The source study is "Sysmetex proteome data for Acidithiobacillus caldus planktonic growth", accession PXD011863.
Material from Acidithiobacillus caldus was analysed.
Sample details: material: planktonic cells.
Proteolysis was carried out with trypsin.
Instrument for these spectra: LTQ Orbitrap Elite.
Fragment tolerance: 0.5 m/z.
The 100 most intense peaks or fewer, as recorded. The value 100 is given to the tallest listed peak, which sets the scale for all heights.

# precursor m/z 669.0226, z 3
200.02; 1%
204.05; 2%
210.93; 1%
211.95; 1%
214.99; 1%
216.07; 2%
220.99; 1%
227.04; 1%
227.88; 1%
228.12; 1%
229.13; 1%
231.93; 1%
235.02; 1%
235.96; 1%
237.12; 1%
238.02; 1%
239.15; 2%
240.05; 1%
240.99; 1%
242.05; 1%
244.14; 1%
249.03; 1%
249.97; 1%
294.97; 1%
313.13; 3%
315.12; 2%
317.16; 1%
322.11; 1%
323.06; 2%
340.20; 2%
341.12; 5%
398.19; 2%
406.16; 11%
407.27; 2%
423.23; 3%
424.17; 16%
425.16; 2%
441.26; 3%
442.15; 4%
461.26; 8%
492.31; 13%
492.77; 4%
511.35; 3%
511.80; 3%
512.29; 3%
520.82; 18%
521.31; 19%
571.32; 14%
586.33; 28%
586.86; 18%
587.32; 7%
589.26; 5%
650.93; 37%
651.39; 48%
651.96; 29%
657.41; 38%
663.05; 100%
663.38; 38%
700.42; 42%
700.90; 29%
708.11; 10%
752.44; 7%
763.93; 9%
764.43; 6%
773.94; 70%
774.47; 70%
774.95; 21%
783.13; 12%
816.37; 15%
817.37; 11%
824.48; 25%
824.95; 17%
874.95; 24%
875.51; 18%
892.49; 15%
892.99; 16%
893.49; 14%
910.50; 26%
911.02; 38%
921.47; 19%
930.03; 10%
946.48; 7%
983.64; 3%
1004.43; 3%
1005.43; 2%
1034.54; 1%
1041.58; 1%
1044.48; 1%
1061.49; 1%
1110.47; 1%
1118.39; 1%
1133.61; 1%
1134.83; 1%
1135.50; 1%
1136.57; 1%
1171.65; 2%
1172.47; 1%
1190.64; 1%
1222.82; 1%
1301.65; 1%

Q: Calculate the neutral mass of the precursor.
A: With 1.00728 as the proton mass, (m/z − 1.00728) × 3 = 2004.046 Da.

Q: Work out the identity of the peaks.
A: [(341.12, "b4-17"), (441.26, "b5-18"), (442.15, "b5-17"), (461.26, "y5"), (492.31, "y10^2+"), (521.31, "y11^2+"), (586.33, "y12^2+"), (650.93, "y13^2+"), (663.05, "parent-18^3+"), (700.42, "y14^2+"), (763.93, "b15-18^2+"), (773.94, "y15^2+"), (816.37, "b16^2+ or b8-18"), (824.48, "y16^2+"), (874.95, "y17^2+"), (892.49, "b18-18^2+"), (910.50, "y18^2+"), (921.47, "b19-17^2+ or b19-18^2+"), (930.03, "b19^2+ or y19-18^2+"), (983.64, "y10"), (1004.43, "b10-18")]

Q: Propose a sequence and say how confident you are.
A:
- QGATTFVEMGPGRVLSGLGK [0.99]

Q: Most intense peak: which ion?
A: The ion parent-18^3+ accounts for m/z 663.05: the whole peptide after loss of water.

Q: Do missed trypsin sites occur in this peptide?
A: missed=1; after R13.

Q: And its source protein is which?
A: Malonyl CoA-acyl carrier protein transacylase (BAE27_00500, A0A1E7YRI7), residues 250 to 269.